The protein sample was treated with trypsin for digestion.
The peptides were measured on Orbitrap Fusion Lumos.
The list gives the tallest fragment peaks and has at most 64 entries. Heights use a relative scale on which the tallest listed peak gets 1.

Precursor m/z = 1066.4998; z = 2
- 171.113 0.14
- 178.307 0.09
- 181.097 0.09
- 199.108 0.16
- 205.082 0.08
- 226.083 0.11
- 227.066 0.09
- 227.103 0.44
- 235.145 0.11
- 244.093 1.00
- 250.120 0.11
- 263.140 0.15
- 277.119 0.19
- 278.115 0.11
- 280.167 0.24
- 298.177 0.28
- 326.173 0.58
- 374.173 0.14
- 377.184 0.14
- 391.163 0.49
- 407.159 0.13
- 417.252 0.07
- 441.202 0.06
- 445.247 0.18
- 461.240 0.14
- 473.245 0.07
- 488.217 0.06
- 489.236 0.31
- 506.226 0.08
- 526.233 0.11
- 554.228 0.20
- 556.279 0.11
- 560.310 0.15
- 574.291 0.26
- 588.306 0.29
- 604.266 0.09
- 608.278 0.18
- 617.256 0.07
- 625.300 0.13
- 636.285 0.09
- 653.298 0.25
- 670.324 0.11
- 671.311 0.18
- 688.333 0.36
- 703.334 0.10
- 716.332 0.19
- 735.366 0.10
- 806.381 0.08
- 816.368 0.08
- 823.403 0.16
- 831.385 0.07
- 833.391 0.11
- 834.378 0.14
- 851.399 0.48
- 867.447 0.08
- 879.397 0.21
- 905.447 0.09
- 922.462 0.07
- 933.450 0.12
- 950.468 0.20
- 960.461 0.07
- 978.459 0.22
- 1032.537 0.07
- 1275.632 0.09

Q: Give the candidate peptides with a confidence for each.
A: {"DQFPEVYVPTVFENYVAD": "very high"}

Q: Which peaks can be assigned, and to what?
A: b2 (244.093), internal PEV (326.173), b3 (391.163), a7 (851.399), a6 (688.333), internal PEVY (489.236), internal PEVYV (588.306), internal VPT (298.177), internal PTVFE (574.291), internal VPT-H2O (280.167), b8 (978.459), b7 (879.397), a8 (950.468), internal FENY (554.228), b6 (716.332), internal PTVF (445.247), internal FPE (374.173), internal YVPT (461.240), internal NYV (377.184), internal ENY (407.159), b2-H2O (226.083), b11 (1275.632), b2-NH3 (227.066), internal ENYV (506.226), y2 (205.082), b8-H2O (960.461), internal FPEV (473.245), b5 (617.256), b4 (488.217)

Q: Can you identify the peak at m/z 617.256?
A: At m/z 617.256: b5, corresponding to the first 5 residues (DQFPE), charge 1+.

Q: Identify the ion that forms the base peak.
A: The signal at m/z 244.093 is annotated b2: the first 2 residues (DQ), charge 1+.

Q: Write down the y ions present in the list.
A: y2.

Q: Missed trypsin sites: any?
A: It has none.